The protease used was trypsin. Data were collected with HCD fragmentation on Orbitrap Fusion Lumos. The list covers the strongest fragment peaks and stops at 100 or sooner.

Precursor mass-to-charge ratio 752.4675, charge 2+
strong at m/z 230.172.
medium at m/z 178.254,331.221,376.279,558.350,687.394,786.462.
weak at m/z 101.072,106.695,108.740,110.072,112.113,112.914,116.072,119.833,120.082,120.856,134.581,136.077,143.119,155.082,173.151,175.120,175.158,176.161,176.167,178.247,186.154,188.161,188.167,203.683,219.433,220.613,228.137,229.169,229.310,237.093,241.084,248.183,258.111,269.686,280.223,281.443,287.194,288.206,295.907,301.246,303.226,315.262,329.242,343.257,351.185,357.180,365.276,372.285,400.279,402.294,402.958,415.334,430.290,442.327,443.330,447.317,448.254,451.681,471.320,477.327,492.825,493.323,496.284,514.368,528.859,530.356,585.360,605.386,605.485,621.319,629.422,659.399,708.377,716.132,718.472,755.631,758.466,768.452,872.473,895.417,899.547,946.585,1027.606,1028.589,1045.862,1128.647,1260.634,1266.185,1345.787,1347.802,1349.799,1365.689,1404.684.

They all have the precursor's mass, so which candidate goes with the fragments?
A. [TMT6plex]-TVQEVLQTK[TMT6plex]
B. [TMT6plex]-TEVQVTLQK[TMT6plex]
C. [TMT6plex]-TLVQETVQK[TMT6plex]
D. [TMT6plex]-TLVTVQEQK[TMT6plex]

Result: A, [TMT6plex]-TVQEVLQTK[TMT6plex].

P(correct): 99%
Annotated peaks: cleaved tag = 230.172 | b4 = 687.394 | y1 = 376.279 | b1 = 331.221 | b5 = 786.462 | b3 = 558.350 | b2 = 430.290 | y4 = 718.472 | y2 = 477.327 | y3 = 605.386 | a4 = 659.399 | a2 = 402.294 | b6 = 899.547 | a3 = 530.356 | int(VQE) = 357.180 | a1 = 303.226 | b7 = 1027.606 | y6 = 946.585 | a5 = 758.466 | b8 = 1128.647 | b5-H2O = 768.452 | Q immonium = 101.072